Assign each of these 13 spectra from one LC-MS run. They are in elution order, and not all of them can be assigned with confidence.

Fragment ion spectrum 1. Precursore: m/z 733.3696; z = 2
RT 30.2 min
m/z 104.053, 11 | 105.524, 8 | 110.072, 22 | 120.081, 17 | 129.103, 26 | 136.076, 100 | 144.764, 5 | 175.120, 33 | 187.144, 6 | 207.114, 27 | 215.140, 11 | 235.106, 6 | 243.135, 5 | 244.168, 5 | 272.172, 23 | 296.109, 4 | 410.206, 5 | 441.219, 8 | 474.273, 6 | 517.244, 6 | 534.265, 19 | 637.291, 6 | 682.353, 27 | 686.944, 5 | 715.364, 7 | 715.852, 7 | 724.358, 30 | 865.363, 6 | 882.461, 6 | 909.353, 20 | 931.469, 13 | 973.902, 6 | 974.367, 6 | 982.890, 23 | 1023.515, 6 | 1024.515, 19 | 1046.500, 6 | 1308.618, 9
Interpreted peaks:
- y1+ +R, 175.12
- y3+ +HE, 441.22
- y7+, 931.47
- y8+ +D, 1046.50
- y10+ +YV, 1308.62
- b4+, 534.27
- b8+, 1024.52
- b4-NH3+, 517.24
- b10-NH3++, 637.29
- precursor-NH3++, 724.36
- internal TL-CO, 187.14
- internal TL, 215.14
- immonium H, 110.07
- immonium F, 120.08
- immonium Y, 136.08
Leading candidate: RYVDTLFEHER at M+1
Probability correct: 99%
Mods: none
Explained intensity: 55%

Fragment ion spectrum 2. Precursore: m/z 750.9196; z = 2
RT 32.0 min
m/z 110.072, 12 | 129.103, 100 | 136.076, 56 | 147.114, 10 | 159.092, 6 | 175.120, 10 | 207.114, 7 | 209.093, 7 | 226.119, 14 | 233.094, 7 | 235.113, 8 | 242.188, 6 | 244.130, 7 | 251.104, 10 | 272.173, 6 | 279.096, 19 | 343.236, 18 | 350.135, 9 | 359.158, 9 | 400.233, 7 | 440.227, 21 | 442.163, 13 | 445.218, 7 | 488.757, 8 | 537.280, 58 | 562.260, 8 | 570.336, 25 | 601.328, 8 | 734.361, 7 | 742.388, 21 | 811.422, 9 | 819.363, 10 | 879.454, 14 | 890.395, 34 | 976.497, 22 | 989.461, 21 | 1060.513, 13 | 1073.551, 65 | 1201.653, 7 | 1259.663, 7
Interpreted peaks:
- y1+ +K, 147.11
- y12+, 1259.66
- b2+ +KL, 242.19
- b5+ +ETE, 601.33
- y1-H2O+, 129.10
- a3+, 343.24
Leading candidate: KLETENDGVVGLVK
Probability correct: 50%
Other possibilities: something else - 50%

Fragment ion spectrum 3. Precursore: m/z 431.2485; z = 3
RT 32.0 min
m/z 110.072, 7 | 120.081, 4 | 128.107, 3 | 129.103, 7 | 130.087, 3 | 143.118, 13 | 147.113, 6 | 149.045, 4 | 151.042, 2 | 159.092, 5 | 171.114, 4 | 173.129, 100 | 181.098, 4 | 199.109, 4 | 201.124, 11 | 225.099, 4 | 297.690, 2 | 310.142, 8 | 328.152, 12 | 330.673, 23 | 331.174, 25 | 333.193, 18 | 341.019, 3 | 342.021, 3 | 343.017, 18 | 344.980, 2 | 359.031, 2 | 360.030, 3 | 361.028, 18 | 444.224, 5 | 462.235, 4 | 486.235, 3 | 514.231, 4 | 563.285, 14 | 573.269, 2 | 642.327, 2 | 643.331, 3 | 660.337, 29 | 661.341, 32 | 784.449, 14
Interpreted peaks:
- y6+, 784.45
- b2+ +GI, 171.11
- a2+, 143.12
- immonium H, 110.07
Leading candidate: GIISHPYIHVR
Probability correct: 30%
Other possibilities: something else - 70%

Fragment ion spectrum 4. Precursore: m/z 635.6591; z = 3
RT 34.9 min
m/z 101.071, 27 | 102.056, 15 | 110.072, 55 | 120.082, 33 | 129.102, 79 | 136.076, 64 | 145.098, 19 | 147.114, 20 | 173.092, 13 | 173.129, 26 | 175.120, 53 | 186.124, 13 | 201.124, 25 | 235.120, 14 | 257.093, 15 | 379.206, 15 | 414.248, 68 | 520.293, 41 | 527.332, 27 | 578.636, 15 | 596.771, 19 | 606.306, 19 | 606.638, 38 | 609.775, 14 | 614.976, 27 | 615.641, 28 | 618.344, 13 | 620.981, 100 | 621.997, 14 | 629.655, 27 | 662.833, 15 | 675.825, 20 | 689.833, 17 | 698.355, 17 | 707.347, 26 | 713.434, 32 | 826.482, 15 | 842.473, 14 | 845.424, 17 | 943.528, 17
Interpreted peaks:
- y1+ +R, 175.12
- y4+ +PAA, 414.25
- y5+ +L, 527.33
- y7+ +SV, 713.43
- y8+ +E, 842.47
- y9+ +T, 943.53
- b2+ +TA, 173.09
- b10++, 596.77
- y10-NH3++, 520.29
- a2+, 145.10
- precursor-H2O+++, 629.66
- immonium E, 102.06
- immonium H, 110.07
- immonium F, 120.08
Leading candidate: TAFKPHELTESVLPAAR plus a calcium ion in place of two protons (+37.947 Da), site not determined
Probability correct: 40%
Other possibilities: something else - 60%

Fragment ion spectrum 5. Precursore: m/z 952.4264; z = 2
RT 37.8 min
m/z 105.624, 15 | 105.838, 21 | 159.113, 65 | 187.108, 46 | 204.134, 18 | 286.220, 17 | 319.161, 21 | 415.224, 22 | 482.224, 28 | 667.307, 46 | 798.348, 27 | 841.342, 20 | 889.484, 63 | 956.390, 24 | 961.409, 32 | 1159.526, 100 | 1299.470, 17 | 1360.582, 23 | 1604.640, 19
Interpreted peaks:
- y2+ +GK, 204.13
- y3+ +N[+0.9840], 319.16
- y4+ +Y, 482.22
- y6+ +GQ, 667.31
- y7+ +M, 798.35
- y8+ +Y, 961.41
- y10+ +PT, 1159.53
- y12+ +SN, 1360.58
- y14+ +DE, 1604.64
- b2+ +SV, 187.11
- b4+ +ID, 415.22
- a2+, 159.11
Leading candidate: SVIDESNPTYMGQYN[+0.9840]GK
Probability correct: 99%
Mods: deamidation on N15
Explained intensity: 72%

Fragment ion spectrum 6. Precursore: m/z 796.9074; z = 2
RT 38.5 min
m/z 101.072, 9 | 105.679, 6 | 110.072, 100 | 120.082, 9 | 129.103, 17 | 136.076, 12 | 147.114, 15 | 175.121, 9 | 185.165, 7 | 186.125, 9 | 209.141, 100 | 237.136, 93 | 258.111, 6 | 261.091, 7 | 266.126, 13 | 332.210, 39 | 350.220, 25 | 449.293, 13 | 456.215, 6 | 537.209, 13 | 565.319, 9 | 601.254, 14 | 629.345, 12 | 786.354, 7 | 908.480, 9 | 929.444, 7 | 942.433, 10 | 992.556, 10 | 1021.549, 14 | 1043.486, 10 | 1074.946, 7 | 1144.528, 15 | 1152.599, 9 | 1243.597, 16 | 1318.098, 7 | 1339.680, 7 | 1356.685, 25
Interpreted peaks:
- y4+, 601.25
- y6+ +GQ, 786.35
- y8+ +GV, 942.43
- y9+ +T, 1043.49
- y10+ +T, 1144.53
- y11+ +V, 1243.60
- y12+ +I, 1356.69
- b2+ +HV, 237.14
- b3+ +I, 350.22
- b4+ +V, 449.29
- b10+, 992.56
- b11++ +H, 565.32
- b12++ +Q, 629.35
- y12-NH3+, 1339.68
- b3-H2O+, 332.21
- a2+, 209.14
- internal QH, 266.13
- immonium Q, 101.07
- immonium H, 110.07
Leading candidate: HVIVTTGVGQHQMW
Probability correct: 99%
Mods: none
Explained intensity: 76%
Cleavage: one end was not made by the enzyme

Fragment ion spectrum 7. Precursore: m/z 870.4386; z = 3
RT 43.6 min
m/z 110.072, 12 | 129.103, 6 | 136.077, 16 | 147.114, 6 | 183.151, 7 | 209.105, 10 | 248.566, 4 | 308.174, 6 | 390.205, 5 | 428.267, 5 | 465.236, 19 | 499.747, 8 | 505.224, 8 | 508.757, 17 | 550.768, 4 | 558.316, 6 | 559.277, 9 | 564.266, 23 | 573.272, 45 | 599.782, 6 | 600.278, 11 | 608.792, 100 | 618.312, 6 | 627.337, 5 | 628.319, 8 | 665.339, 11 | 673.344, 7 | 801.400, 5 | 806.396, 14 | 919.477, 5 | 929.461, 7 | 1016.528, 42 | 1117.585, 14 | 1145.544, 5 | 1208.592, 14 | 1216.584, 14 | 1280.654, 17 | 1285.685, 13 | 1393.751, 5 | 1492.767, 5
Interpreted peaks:
- y1+ +K, 147.11
- y3+ +NE, 390.21
- y4+ +N[+0.9840], 505.22
- y5+ +L, 618.31
- y7+ +ST, 806.40
- y8+ +L, 919.48
- y9+ +P, 1016.53
- y10+ +T, 1117.59
- y11+ +Y, 1280.65
- y12+ +I, 1393.75
- b2+ +HA, 209.11
- b3+ +V, 308.17
- b5+ +LH, 558.32
- b6+ +D, 673.34
- b7+ +Q, 801.40
- b8+ +Q, 929.46
- b8++, 465.24
- b9++ +S, 508.76
- b10+ +E, 1145.54
- b10++, 573.27
- b11+ +A, 1216.58
- b11++, 608.79
- b12++ +I, 665.34
- y1-H2O+, 129.10
- y10-NH3++, 550.77
- b9-H2O++, 499.75
- b10-H2O++, 564.27
- b11-H2O++, 599.78
- b11-NH3++, 600.28
- internal PLSTLN[+0.9840], 627.34
- immonium H, 110.07
- immonium Y, 136.08
Leading candidate: HAVLHDQQSEAIYTPLSTLN[+0.9840]NEK
Probability correct: 95%
Other possibilities: HAVLHDQQSEAIYTPLSTLNN[+0.9840]EK - 5%
Too few site-determining ions to place the modification firmly.
Mods: deamidation on N20
Explained intensity: 88%

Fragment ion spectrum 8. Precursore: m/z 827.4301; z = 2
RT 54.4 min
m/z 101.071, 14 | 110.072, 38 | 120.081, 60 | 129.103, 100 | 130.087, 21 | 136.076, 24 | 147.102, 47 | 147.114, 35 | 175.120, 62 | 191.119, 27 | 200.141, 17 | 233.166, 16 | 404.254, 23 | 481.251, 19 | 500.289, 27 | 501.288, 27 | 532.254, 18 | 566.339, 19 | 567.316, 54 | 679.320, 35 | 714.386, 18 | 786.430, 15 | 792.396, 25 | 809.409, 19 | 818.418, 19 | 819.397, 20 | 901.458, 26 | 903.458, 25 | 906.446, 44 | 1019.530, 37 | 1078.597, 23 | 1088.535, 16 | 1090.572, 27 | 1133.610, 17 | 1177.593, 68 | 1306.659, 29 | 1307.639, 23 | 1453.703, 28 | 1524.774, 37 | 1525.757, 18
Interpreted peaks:
- y1+ +R, 175.12
- y4+ +NQD, 532.25
- y5+ +F, 679.32
- y6+ +I, 792.40
- y7+ +N, 906.45
- y8+ +L, 1019.53
- y9+ +A, 1090.57
- y10+ +S, 1177.59
- y11+ +E, 1306.66
- y12+ +F, 1453.70
- y13+ +A, 1524.77
- b2+ +KA, 200.14
- precursor-NH3++, 818.42
- immonium Q, 101.07
- immonium F, 120.08
Leading candidate: KAFESALNIFNQDR at M+1
Probability correct: 99%
Mods: none
Explained intensity: 43%

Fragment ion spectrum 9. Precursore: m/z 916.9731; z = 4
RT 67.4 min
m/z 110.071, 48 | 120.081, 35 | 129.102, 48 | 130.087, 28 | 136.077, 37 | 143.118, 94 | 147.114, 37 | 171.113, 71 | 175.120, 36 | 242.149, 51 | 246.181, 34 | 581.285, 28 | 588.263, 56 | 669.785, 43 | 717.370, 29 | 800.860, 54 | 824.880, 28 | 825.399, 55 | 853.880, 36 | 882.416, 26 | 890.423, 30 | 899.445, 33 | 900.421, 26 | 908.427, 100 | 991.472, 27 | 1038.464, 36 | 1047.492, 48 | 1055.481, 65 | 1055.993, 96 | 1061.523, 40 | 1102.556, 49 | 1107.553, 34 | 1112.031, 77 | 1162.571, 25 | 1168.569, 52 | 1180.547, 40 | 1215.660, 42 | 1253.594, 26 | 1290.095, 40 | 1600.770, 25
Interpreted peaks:
- y1+ +K, 147.11
- y2+ +V, 246.18
- y10+, 1102.56
- y11+ +I, 1215.66
- b9+, 1038.46
- b10++ +H, 588.26
- b11++ +Y, 669.79
- b15++, 890.42
- b18++ +QSD, 1055.48
- b19++ +L, 1112.03
- b20++ +L, 1168.57
- y1-H2O+, 129.10
- y1-NH3+, 130.09
- b14-H2O++, 824.88
- internal AAV, 242.15
- immonium H, 110.07
- immonium Y, 136.08
Leading candidate: DTHADRLNDHYLNTLQSDLLLINYSHNAAVVK at M+1
Probability correct: 90%
Mods: none
Explained intensity: 43%

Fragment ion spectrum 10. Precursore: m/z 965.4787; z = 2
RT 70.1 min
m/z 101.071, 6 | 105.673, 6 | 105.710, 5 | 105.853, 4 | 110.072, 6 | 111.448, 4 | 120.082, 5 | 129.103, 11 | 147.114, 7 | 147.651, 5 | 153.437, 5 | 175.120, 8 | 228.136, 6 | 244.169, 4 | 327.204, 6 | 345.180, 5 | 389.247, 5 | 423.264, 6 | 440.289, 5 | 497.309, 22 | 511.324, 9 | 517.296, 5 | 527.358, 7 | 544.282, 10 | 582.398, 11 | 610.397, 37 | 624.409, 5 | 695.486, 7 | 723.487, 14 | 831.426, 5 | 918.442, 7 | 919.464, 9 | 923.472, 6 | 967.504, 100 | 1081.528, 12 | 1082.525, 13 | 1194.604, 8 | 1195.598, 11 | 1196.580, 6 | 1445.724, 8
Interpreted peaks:
- y1+ +K, 147.11
- y3+ +LE, 389.25
- y4+ +Q, 517.30
- y7+ +DAQ, 831.43
- y8+ +S, 918.44
- y9+ +Y, 1081.53
- y10+ +L, 1194.60
- y1-H2O+, 129.10
- b10-NH3+, 1082.53
- immonium Q, 101.07
- y10+ isotope, 1195.60
Leading candidate: IN[+0.9840]GSLSYLYSDAQQLEK
Probability correct: 70%
Other possibilities: INGSLSYLYSDAQ[+0.9840]QLEK - 10%; something else - 20%

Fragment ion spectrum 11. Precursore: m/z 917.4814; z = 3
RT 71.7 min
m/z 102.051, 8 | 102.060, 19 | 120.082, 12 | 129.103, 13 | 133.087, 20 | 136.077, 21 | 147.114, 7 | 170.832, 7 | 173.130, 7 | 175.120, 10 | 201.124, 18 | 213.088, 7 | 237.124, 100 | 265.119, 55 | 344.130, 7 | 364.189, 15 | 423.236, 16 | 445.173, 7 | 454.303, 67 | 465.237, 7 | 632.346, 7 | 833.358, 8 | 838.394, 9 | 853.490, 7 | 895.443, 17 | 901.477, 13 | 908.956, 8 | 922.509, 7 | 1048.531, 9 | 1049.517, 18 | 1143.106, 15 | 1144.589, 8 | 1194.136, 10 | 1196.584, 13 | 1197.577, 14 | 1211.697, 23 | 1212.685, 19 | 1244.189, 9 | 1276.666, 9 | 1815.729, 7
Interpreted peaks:
- y1+ +K, 147.11
- y4+ +PPL, 454.30
- y8+, 853.49
- y11+ +PYV, 1212.69
- y16++, 922.51
- y21++, 1194.14
- b2+ +TY, 265.12
- b3+ +V, 364.19
- b4+ +T, 465.24
- b21++, 1197.58
- y1-H2O+, 129.10
- a2+, 237.12
- internal VT-CO, 173.13
- internal VT, 201.12
- internal PD, 213.09
- internal PDM, 344.13
- immonium F, 120.08
- immonium Y, 136.08
Leading candidate: TYVTPDMVNFELKPYVN[+0.9840]ANVPPLK
Probability correct: 45%
Other possibilities: TYVTPDMVNFELKPYVNAN[+0.9840]VPPLK - 35%; something else - 20%
Too few site-determining ions to place the modification firmly.

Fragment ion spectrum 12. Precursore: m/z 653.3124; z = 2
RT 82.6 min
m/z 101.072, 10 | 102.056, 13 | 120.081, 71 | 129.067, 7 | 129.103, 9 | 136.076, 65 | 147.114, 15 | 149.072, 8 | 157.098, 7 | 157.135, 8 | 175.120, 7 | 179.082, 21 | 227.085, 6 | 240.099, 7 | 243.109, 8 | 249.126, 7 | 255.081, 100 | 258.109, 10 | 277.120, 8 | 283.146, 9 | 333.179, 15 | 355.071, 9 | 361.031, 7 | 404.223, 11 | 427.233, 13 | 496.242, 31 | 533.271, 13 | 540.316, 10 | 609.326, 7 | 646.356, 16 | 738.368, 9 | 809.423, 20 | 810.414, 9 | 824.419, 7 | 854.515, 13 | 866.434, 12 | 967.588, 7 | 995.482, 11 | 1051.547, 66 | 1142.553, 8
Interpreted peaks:
- y1+ +K, 147.11
- y3+ +GE, 333.18
- y4+ +Y, 496.24
- y5+ +I, 609.33
- y6+ +E, 738.37
- y7+ +Q, 866.43
- y8+ +E, 995.48
- y9+ +F, 1142.55
- y1-H2O+, 129.10
- a2+, 283.15
- immonium Q, 101.07
- immonium E, 102.06
- immonium F, 120.08
- immonium Y, 136.08
Leading candidate: YFEQEIYGEK
Probability correct: 90%
Mods: none
Explained intensity: 41%
Cleavage: one end was not made by the enzyme

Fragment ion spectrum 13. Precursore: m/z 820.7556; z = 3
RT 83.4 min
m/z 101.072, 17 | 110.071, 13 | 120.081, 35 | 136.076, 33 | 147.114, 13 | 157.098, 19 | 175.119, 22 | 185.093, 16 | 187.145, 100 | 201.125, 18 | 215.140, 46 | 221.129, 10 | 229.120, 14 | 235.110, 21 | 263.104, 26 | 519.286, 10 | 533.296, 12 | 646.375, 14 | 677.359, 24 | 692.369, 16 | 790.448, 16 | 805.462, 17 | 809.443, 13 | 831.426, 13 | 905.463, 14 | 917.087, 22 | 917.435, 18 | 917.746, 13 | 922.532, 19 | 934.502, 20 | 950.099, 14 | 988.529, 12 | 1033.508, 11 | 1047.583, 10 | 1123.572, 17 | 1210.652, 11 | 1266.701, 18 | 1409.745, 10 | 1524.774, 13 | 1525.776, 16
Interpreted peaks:
- y1+ +R, 175.12
- y5+, 692.37
- y6+ +L, 805.46
- y7+ +E, 934.50
- y8+ +L, 1047.58
- y9+ +Y, 1210.65
- y11+ +AQ, 1409.75
- y12+ +N[+0.9840], 1524.77
- y13++ +H, 831.43
- y18++, 1123.57
- b2+ +TL, 215.14
- b9-H2O+, 1033.51
- a2+, 187.15
- internal LD-CO, 201.13
- internal LD, 229.12
- internal YLEL, 519.29
- immonium Q, 101.07
- immonium H, 110.07
- immonium F, 120.08
- immonium Y, 136.08
- y12+ isotope, 1525.78
Leading candidate: TLLDIDQHN[+0.9840]AQYLELQEFIR
Probability correct: 98%
Mods: deamidation on N9
Explained intensity: 60%

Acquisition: The biological source of the sample is Saccharomyces cerevisiae. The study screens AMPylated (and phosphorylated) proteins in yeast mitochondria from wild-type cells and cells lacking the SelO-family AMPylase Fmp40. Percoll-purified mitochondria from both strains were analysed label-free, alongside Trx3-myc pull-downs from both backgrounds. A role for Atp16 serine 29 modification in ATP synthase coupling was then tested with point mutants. Sample details: material: mitochondria; genotype: wild type; method: Orbitrap Exploris 480, DDA positive mode. Peptides were produced with trypsin as the protease. Ion dissociation was performed by HCD.